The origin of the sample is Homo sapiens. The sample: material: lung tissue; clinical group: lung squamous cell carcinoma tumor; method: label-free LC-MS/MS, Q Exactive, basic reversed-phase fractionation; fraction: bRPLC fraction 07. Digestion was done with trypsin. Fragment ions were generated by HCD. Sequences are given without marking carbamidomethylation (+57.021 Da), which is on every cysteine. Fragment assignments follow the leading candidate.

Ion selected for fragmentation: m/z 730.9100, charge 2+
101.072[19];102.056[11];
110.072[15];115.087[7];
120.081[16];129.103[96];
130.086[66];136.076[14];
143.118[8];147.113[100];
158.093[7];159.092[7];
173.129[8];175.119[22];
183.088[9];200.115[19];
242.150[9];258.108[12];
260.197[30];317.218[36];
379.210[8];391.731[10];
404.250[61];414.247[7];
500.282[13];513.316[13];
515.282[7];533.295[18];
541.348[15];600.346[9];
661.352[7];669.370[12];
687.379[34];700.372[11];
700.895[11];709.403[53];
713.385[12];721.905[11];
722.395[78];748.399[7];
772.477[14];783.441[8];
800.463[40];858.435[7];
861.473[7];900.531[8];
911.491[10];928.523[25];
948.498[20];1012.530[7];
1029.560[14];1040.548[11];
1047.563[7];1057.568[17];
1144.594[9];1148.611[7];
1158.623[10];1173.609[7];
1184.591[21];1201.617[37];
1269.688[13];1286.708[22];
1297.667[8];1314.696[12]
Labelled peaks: 101.07 [Q immonium] | 102.06 [E immonium] | 129.10 [y1-H2O] | 130.09 [y1-NH3] | 147.11 [y1] | 200.12 [b1] | 242.15 [int LQ] | 258.11 [int QE] | 260.20 [y2] | 317.22 [y3] | 379.21 [y7-NH3^2] | 391.73 [b7-H2O^2] | 404.25 [y4] | 414.25 [b3] | 513.32 [b4] | 515.28 [y5-H2O] | 533.30 [y5] | 600.35 [b5] | 661.35 [y6] | 669.37 [b6-H2O] | 687.38 [b6] | 721.91 [precursor-H2O^2] | 722.40 [precursor-NH3^2] | 783.44 [b7-NH3] | 800.46 [b7] | 861.47 [y8] | 900.53 [a8] | 911.49 [b8-NH3] | 928.52 [b8] | 948.50 [y9] | 1029.56 [y10-H2O] | 1040.55 [b9-NH3] | 1047.56 [y10] | 1057.57 [b9] | 1144.59 [b10] | 1148.61 [y11] | 1184.59 [b11-NH3] | 1201.62 [b11] | 1286.71 [a12] | 1297.67 [b12-NH3] | 1314.70 [b12]
Interpretation: [+43.0058]-RLTVSSLQESGLK - 99%
Matched intensity: 76%
Cleavages seen: 12 of 12
Stretches of unproven order: none